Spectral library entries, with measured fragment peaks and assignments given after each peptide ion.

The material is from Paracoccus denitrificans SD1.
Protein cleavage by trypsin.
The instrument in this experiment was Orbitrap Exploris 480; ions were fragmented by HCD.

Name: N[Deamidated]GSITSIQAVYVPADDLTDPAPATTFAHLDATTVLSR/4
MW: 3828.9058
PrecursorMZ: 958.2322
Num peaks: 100
262.149 2 y2
263.138 2 VY internal
270.144 2 PAT internal
284.124 15 PAD internal
299.171 3 QAV internal
327.165 2
334.176 2 AVY internal
355.160 4 b4-18
375.236 3 y3
381.138 2
385.172 2 TDPA internal
399.150 38 PADD internal
437.217 2 AHLD internal
445.199 2
456.207 3 b5-18
462.235 3 QAVY internal
474.219 5 b5
484.238 8
486.753 3
498.214 3
499.287 2
512.234 13 PADDL internal
525.227 3
543.234 3 b6-18
556.808 2 y10^2
561.246 2 b6
567.636 5 y16^3
568.291 4
575.350 2 y5
582.325 2
595.272 6
600.336 2
613.282 8 PADDLT internal
623.668 3 y18^3
623.999 4 y18^3 13C
638.315 5
656.324 10 b7-18
674.331 6 b7
710.296 9
716.382 2 y13^2
728.308 36
747.437 8 y7
757.389 2
763.397 2
766.903 4 y14^2
784.381 4 b8-18
802.396 8 b8
827.377 4
837.402 2
839.441 2
841.945 2 y16-18^2
842.445 3 y16-17^2
844.456 2 y8-18
850.951 53 y16^2
855.420 7 b9-18
860.098 4
860.431 8
862.462 13 y8
866.101 25 y25^3
873.431 19 b9
886.472 8 y17^2
894.441 2
896.399 4
899.124 4 y26^3
925.991 3 y18-18^2
926.495 5 y18-17^2
934.996 100 y18^2
936.981 2
937.473 2
954.488 11 b10-18
972.499 27 b10
975.544 10 y9
983.502 2 y19-18^2
992.510 23 y19^2
1007.522 2
1034.527 2 y20-17^2
1043.035 27 y20^2
1072.553 3
1099.571 7 y21^2
1112.606 15 y10
1117.551 8 b11-18
1122.557 3
1135.563 20 b11
1157.087 4 y22^2
1157.593 6 y22^2 13C
1183.641 9 y11
1206.630 2 a12
1214.611 6 y23^2
1216.622 7 b12-18
1234.632 19 b12
1250.132 3 y24^2
1289.659 4
1290.145 7 y25-17^2
1298.657 24 y25^2
1330.712 6 y12
1431.757 6 y13
1532.802 5 y14
1603.852 2 y15
1700.899 12 y16
1868.987 10 y18
Estimated probability: 0.98

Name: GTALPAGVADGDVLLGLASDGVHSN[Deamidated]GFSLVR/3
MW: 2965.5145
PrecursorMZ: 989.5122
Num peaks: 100
212.103 100 b3-18
226.118 12 PAG internal
230.113 49 b3
297.191 19
298.173 8
313.186 9
315.202 27 a4
325.187 21 b4-18
327.167 4
343.198 16 b4
368.228 4
396.225 7 PAGVA internal
412.256 3
474.304 3 y4
500.235 3
509.257 7 y9^2
511.246 14
536.282 3
554.292 3
587.303 7 y11^2
649.364 4 b8-18
665.286 5
667.383 6 b8
678.393 42 y6
683.299 16
723.851 6 y14^2
764.360 3
770.408 3
775.409 4 y7-18
782.370 9
793.419 15 y7
808.905 12 y16^2
840.444 3
856.441 3 y17-18^2
865.446 11 y17^2
869.444 3
869.782 6
873.434 3
875.448 45
880.453 18 y8
895.456 11
913.146 5 y28^3
921.991 9 y18^2
971.524 8 y19^2
980.531 4
1008.538 8
1017.510 23 y9
1029.536 3
1048.543 3 y21-18^2
1057.547 20 y21^2
1065.559 4
1069.506 3
1115.057 12 y22^2
1141.564 3 y23-18^2
1142.080 4
1150.578 31 y23^2
1173.604 23 y11
1178.634 5
1187.643 5
1188.647 16
1189.649 25
1190.648 32
1200.116 7 y24^2
1219.634 3 b14-18
1228.630 17 y25^2
1249.673 3
1259.686 6
1260.682 9
1261.681 10
1264.158 7
1264.644 12
1269.631 3
1288.627 7 y12
1303.671 9 y27-18^2
1312.677 84 y27^2
1314.147 13
1360.735 6
1361.731 13
1362.736 15
1375.663 18 y13
1446.694 21 y14
1451.729 7
1476.817 3
1531.851 6
1532.838 8
1559.778 6 y15
1616.805 31 y16
1663.869 3
1664.867 6
1729.885 16 y17
1777.974 3
1842.962 11 y18
1843.991 8
1844.965 4
1942.039 6 y19
1946.969 8
1948.938 3
2114.092 4 y21
2230.152 3
2300.170 3 y23
Estimated probability: 0.99

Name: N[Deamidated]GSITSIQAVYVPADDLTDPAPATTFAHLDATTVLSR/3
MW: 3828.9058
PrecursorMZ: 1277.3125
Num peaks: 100
262.151 5 y2
284.124 5 PAD internal
284.161 3
299.171 3 QAV internal
334.176 3 AVY internal
355.161 6 b4-18
373.170 4 b4
375.235 8 y3
399.151 10 PADD internal
400.220 4 SIQA internal
424.181 4
445.206 3
456.207 7 b5-18
462.234 5 QAVY internal
474.221 7 b5
481.277 3
499.291 4
501.268 3
507.220 4
508.203 5
512.234 7 PADDL internal
525.229 12
537.266 4
543.238 12 b6-18
561.250 3 b6
575.354 4 y5
595.272 3
600.335 4
613.284 5 PADDLT internal
628.331 4
638.313 12
644.338 3
656.324 20 b7-18
674.324 6 b7
676.405 3 y6
710.294 6
728.308 58
747.436 20 y7
784.383 6 b8-18
802.396 6 b8
827.377 10
837.412 5
838.403 4
850.952 15 y16^2
855.419 14 b9-18
862.463 13 y8
873.431 22 b9
896.400 11
918.465 3
934.996 45 y18^2
937.475 3
954.487 14 b10-18
972.499 17 b10
975.546 9 y9
990.449 5
992.507 6 y19^2
1043.035 4 y20^2
1043.539 6 y20^2 13C
1089.520 3
1099.573 8 y21^2
1112.605 11 y10
1117.558 8 b11-18
1135.560 9 b11
1157.087 8 y22^2
1183.643 9 y11
1214.610 4 y23^2
1216.616 4 b12-18
1234.628 6 b12
1250.615 3
1289.643 8 y25-18^2
1298.656 100 y25^2
1300.664 5
1330.705 6 y12
1339.680 3 y26-17^2
1348.189 23 y26^2
1349.676 8
1421.212 3 y27-17^2
1429.723 27 y27^2
1479.261 12 y28^2
1480.742 8
1514.779 10 y29^2
1532.799 6 y14
1570.299 12 y30-17^2
1578.805 7 y30^2
1621.765 3
1678.854 3 y32^2
1700.899 33 y16
1729.880 3
1771.920 3 y17
1772.946 3
1849.870 3
1850.939 5
1868.988 75 y18
1984.011 9 y19
1985.977 4
2085.085 5 y20
2086.059 7
2087.026 3
2199.133 3
2596.308 9 y25
Estimated probability: 0.99